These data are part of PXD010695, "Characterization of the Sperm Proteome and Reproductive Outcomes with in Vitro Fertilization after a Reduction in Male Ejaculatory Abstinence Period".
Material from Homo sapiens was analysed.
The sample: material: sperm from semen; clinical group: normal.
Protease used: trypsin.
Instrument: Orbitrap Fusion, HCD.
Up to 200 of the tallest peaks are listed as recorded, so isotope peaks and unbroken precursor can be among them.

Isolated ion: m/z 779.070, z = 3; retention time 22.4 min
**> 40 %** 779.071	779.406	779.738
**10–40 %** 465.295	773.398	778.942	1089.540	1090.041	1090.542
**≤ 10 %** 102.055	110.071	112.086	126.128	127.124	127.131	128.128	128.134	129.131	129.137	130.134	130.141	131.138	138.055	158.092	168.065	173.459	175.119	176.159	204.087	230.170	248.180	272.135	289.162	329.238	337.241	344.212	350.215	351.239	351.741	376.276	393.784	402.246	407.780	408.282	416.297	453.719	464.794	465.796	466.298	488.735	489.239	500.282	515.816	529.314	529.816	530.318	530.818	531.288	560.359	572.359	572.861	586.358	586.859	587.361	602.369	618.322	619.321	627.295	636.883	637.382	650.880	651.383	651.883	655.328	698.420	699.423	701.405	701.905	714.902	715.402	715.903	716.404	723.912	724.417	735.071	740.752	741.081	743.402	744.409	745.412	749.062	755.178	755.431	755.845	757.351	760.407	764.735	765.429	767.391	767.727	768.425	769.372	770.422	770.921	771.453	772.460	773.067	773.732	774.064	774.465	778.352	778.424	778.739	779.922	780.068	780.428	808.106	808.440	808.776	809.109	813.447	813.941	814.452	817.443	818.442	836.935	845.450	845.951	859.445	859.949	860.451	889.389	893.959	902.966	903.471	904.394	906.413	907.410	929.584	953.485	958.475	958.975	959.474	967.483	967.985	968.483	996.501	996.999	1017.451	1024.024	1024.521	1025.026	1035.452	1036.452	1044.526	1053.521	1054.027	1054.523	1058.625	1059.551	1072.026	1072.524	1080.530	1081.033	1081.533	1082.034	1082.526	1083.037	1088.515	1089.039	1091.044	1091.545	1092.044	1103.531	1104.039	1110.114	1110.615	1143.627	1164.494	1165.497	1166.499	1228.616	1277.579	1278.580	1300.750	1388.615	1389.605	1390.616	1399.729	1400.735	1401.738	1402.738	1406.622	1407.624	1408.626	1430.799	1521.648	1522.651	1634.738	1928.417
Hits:
1. (+229.16)-NK(+229.16)IDELEEQC(+57.02)SEINR | 0.99
Mods: a TMT 6/10/11-plex tag on the N-terminus, a TMT 6/10/11-plex tag on K2 and carbamidomethylation on C10
Elemental formula: C91[13C]8H165N25[15N]2O35S
Intensity explained: 71%
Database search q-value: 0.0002
Taxon: Homo sapiens
Neutral mass: 2334.188 Da
Residues the ladder does not order: Q9-C10
Ions assigned: 102.055 imm. E, 112.086 imm. R-NH3, 126.128 reporter, 127.124 reporter, 127.131 reporter, 128.128 reporter, 128.134 reporter, 129.131 reporter, 129.137 reporter, 130.134 reporter, 130.141 reporter, 131.138 reporter, 158.092 y1-NH3, 175.119 y1, 230.170 whole tag, 272.135 y2-NH3, 289.162 y2, 344.212 b1, 351.239 b2 2+, 351.741 b2 2+ M+1, 402.246 y3, 407.780 b3 2+, 408.282 b3 2+ M+1, 465.295 b4 2+, 465.796 b4 2+ M+1, 466.298 b4 2+ M+2, 529.816 b5 2+, 530.318 b5 2+ M+1, 530.818 b5 2+ M+2, 531.288 y4, 586.358 b6 2+, 586.859 b6 2+ M+1, 587.361 b6 2+ M+2, 618.322 y5, 619.321 y5 M+1, 650.880 b7 2+, 651.383 b7 2+ M+1, 651.883 b7 2+ M+2, 715.402 b8 2+, 715.903 b8 2+ M+1, 716.404 b8 2+ M+2, 770.422 b9-H2O 2+, 770.921 b9-H2O 2+ M+1, 773.067 precursor-H2O 3+, 773.398 precursor-NH3 3+, 773.732 precursor-NH3 3+ M+1, 774.064 precursor-NH3 3+ M+2, 779.071 precursor 3+, 779.406 precursor 3+ M+1, 779.738 precursor 3+ M+2, 780.068 precursor 3+ M+3, 859.445 b10 2+, 859.949 b10 2+ M+1, 860.451 b10 2+ M+2, 889.389 y7-NH3, 893.959 b11-H2O 2+, 902.966 b11 2+, 903.471 b11 2+ M+1, 906.413 y7, 907.410 y7 M+1, 929.584 b4, 958.475 b12-H2O 2+, 958.975 b12-H2O 2+ M+1, 959.474 b12-H2O 2+ M+2, 967.483 b12 2+, 967.985 b12 2+ M+1, 968.483 b12 2+ M+2, 996.501 y14 2+, 996.999 y14 2+ M+1, 1017.451 y8-H2O, 1024.024 b13 2+, 1024.521 b13 2+ M+1, 1025.026 b13 2+ M+2, 1035.452 y8, 1036.452 y8 M+1, 1058.625 b5, 1164.494 y9, 1165.497 y9 M+1, 1166.499 y9 M+2, 1277.579 y10, 1278.580 y10 M+1, 1300.750 b7, 1388.615 y11-H2O, 1406.622 y11, 1407.624 y11 M+1, 1408.626 y11 M+2, 1521.648 y12, 1522.651 y12 M+1, 1634.738 y13